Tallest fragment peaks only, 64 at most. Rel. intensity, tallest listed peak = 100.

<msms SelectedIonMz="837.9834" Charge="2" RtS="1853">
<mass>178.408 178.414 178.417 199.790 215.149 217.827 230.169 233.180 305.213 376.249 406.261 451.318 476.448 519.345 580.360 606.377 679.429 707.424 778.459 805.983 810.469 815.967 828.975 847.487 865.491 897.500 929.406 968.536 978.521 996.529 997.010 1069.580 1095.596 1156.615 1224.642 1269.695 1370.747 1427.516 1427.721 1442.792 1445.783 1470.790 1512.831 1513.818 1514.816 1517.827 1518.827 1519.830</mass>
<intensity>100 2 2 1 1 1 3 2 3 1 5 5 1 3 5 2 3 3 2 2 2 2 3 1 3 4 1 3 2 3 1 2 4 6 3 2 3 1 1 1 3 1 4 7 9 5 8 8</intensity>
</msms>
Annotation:
451.318 y1 +K(+304.21)
580.360 y2 +E
679.429 y3 +V
810.469 y4 +M
897.500 y5 +S
968.536 y6 +A
1069.580 y7 +T
1156.615 y8 +S
1269.695 y9 +I
406.261 b1 +(+304.21)-T
519.345 b2 +I
606.377 b3 +S
707.424 b4 +T
778.459 b5 +A
865.491 b6 +S
996.529 b7 +M
1095.596 b8 +V
1224.642 b9 +E
847.487 b6-H2O
978.521 b7-H2O
828.975 precursor-H2O++
305.213 cleaved tag
Best candidate: (+304.21)-TISTASMVEK(+304.21), probability 99%
Mods: a TMTpro tag on the N-terminus and a TMTpro tag on K10; Molecular formula: C60[13C]14H129N13[15N]4O23S; Calculated mass: 1673.9519 Da; Error: +0.2 ppm; Share of listed intensity explained: 29%; Backbone bonds with an ion: 9 of 9; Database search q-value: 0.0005; Protein: Heat shock protein 105 kDa (HSPH1, Q92598); Residues: 491-500; Termini: one end was not made by the enzyme

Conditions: The sample material stems from Homo sapiens. enzyme=trypsin. Instrument: Orbitrap Fusion Lumos; fragmentation: HCD.